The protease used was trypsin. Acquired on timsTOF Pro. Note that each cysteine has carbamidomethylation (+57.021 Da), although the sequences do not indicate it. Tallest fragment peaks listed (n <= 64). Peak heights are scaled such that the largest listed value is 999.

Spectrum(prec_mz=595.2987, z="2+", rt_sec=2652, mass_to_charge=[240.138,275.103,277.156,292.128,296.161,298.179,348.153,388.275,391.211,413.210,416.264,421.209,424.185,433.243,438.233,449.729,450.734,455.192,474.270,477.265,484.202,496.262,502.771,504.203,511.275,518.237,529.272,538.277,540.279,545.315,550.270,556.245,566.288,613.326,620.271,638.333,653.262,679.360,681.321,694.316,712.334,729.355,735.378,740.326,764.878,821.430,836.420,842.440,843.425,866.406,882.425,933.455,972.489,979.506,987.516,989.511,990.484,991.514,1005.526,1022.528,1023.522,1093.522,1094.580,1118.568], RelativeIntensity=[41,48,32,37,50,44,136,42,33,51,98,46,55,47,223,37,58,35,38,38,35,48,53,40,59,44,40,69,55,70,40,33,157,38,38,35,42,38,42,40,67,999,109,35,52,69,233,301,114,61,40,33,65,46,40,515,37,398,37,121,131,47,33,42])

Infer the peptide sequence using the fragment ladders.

The precursor at m/z 595.2987, charge 2+, has a neutral mass of 1188.583 Da.

y-ion series, C-terminus onward, starting at 19.018 (water plus a proton):
y? 438.233: +419.215 = an unassigned stretch
y? 566.288: +128.055 = Q
y? 729.355: +163.067 = Y
y? 842.440: +113.085 = L/I
y? 989.511: +147.071 = F
y? 1118.568: +129.057 = E
Delta (MH+ - last y): 71.02 = A

What the steps support is AEFLYQ{419.215}; they leave the rest open. Leu and Ile weigh the same, so both are written L.

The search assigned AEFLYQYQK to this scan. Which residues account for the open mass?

YQK accounts for the 419.215 gap (calc. 419.217).
Peptide mass: 1188.582 Da (calculated).

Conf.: 99%
Fragment matches:
277.156 → int. LY
292.128 → int. YQ
348.153 → b(3)
413.210 → y(6)-NH3(2+)
421.209 → y(3)-NH3
438.233 → y(3)
455.192 → int. YQY
566.288 → y(4)
712.334 → y(5)-NH3
729.355 → y(5)
842.440 → y(6)
972.489 → y(7)-NH3
989.511 → y(7)
1118.568 → y(8)